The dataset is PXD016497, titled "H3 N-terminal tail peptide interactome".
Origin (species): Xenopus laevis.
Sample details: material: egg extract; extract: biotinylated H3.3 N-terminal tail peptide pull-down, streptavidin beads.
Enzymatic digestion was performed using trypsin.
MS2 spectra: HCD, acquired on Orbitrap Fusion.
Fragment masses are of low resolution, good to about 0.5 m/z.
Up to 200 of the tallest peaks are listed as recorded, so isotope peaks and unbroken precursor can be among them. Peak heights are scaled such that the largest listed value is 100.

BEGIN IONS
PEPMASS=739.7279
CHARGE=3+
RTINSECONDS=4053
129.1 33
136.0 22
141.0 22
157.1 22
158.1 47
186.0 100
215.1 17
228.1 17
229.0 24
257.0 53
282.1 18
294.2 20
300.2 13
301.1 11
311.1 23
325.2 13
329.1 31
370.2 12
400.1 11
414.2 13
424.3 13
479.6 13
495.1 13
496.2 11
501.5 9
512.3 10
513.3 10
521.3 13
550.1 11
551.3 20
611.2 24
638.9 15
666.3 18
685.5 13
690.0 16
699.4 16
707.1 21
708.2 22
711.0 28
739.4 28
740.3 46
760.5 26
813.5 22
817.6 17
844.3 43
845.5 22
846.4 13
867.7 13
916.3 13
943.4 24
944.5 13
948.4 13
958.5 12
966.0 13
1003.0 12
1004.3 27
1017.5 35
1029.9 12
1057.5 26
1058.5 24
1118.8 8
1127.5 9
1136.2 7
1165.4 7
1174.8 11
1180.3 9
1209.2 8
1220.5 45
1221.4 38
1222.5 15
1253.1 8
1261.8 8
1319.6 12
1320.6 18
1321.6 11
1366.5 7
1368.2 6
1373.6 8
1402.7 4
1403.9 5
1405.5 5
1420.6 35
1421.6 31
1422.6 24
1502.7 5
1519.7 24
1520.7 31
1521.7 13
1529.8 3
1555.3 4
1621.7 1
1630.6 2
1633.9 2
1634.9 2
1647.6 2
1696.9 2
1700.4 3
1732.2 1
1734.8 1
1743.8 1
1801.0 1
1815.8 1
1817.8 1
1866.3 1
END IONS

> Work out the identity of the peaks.
294.2 = y2, 521.3 = y4, 844.3 = y7, 943.4 = y8, 1057.5 = y9, 1220.5 = y10, 1319.6 = y11, 1420.6 = y12, 711.0 = y12++, 1519.7 = y13, 760.5 = y13++, 867.7 = y15++, 186.0 = b2, 257.0 = b3, 370.2 = b4, 1373.6 = b13, 1696.9 = b16, 1402.7 = y12-H2O, 1502.7 = y13-NH3, 158.1 = a2, 229.0 = a3, 129.1 = y1-H2O or b3++, 136.0 = imm(Y), 845.5 = y7 M+1, 944.5 = y8 M+1, 1221.4 = y10 M+1, 1421.6 = y12 M+1

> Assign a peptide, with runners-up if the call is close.
NAALNTIVTVYNVHGEQVFK
Probability: 0.99

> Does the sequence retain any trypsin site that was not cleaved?
Missed cleavages: none.